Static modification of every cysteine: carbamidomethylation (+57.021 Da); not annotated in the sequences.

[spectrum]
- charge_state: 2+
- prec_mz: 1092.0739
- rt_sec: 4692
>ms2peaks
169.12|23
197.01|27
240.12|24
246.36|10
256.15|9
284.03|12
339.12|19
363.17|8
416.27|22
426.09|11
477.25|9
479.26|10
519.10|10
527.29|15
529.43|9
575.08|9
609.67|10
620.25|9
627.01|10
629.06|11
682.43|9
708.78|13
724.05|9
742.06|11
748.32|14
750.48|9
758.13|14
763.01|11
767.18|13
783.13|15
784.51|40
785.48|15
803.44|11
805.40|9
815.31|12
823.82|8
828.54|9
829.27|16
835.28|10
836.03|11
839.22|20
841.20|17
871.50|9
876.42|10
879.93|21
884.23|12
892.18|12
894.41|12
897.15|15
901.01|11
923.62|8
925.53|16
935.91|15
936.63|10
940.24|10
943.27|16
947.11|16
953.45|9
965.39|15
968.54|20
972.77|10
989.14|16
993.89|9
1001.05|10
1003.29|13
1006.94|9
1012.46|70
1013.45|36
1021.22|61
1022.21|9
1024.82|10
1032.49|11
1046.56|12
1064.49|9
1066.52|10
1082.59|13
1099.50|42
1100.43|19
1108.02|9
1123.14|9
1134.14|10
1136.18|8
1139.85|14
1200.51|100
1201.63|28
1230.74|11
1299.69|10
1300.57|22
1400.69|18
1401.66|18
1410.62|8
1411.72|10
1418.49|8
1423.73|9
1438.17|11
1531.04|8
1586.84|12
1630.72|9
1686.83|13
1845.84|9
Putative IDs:
1) AAPVSAGDNTVTSPMPGTILGVK (99%)
Chemical formula: C94H159N25O32S | Monoisotopic mass: 2182.1304 Da | Share of listed intensity explained: 42% | Bonds covered: 15 of 22 | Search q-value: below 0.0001 | Species: Filifactor alocis | Stretches of unproven order: P14-M15, P16-T18, L20-K23
Peak labels: 240.12 b3, 339.12 b4, 416.27 y4, 426.09 b5, 479.26 b6-H2O, 529.43 y5, 758.13 y15²⁺, 783.13 b9, 784.51 y8, 785.48 y8 13C, 815.31 y16²⁺, 884.23 b10, 965.39 b11-H2O, 1012.46 y10, 1013.45 y10 13C, 1021.22 y21²⁺, 1066.52 b12-H2O, 1099.50 y11, 1100.43 y11 13C, 1200.51 y12, 1201.63 y12 13C, 1299.69 y13, 1400.69 y14, 1401.66 y14 13C, 1686.83 y17

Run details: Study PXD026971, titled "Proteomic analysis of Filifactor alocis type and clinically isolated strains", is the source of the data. Taxonomy: Filifactor alocis. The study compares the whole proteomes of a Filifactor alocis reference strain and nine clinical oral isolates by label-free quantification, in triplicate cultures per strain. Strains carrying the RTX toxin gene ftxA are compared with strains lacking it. Sample conditions: material: cells; medium: fastidious anaerobe agar; time: 3 days; extract: tryptic digest (PreOmics iST). Protease used: trypsin. Instrument and fragmentation method: Orbitrap Fusion, HCD. Fragment tolerance: 0.5 m/z.